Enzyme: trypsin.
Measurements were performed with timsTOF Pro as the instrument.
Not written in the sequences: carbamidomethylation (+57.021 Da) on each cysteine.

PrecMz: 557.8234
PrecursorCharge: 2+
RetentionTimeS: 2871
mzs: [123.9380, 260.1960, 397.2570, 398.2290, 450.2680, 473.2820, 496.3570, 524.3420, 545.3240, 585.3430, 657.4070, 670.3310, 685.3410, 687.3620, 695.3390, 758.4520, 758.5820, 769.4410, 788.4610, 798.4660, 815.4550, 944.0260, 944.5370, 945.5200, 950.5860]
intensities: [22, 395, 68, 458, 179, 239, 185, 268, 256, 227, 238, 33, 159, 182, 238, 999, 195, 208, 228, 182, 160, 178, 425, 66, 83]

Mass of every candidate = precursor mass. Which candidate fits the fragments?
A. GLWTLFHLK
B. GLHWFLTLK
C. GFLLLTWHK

GLWTLFHLK, listed as A.

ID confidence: 99%
Peak labels:
260.1960 y2
397.2570 y3
657.4070 y5
758.4520 y6
944.5370 y7